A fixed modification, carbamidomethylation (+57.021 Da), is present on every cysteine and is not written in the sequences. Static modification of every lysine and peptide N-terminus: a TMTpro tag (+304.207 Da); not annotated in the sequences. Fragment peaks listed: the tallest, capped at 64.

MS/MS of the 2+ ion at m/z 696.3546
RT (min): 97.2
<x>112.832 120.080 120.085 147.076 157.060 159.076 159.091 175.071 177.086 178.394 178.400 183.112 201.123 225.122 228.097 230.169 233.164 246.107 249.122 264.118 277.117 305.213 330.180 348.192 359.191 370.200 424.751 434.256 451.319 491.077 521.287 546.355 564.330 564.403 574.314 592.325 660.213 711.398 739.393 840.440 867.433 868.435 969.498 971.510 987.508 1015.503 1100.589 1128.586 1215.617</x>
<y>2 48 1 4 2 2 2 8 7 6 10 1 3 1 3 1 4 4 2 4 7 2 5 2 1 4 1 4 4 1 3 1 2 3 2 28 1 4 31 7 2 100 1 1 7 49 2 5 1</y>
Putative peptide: ESAFEFLSSA
Estimated probability: 99%
Mods: only the fixed ones | Molecular formula: C57[13C]7H95N11[15N]2O21 | Calculated monoisotopic mass: 1390.6941 Da | Matched intensity: 88% | Bonds covered: 8 of 9 | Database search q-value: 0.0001 | From protein: Malate dehydrogenase, cytoplasmic (MDH1, P40925) | Residues the ladder does not order: S9-A10
Marked peaks: 177.086 y(2) +SA, 264.118 y(3) +S, 434.256 b(1) +E, 521.287 b(2) +S, 592.325 b(3) +A, 739.393 b(4) +F, 868.435 b(5) +E, 1015.503 b(6) +F, 1128.586 b(7) +L, 1215.617 b(8) +S, 159.076 y(2)-H2O, 246.107 y(3)-H2O, 359.191 y(4)-H2O, 574.314 b(3)-H2O, 564.330 a(3), 711.398 a(4), 840.440 a(5), 987.508 a(6), 1100.589 a(7), 147.076 SS-CO internal, 157.060 SS-H2O internal, 175.071 SS internal, 183.112 LS-H2O internal, 201.123 LS internal, 249.122 FE-CO internal, 277.117 FE internal, 330.180 FLS-H2O internal, 348.192 FLS internal, 120.080 immonium F, 305.213 tag ion

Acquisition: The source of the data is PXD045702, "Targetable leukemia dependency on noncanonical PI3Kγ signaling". This one is from Homo sapiens. Conditions of this sample: extract: phosphopeptide enrichment (Fe-NTA). Proteins were subjected to digestion with trypsin. The instrument was Orbitrap Fusion Lumos, and the fragmentation method was HCD.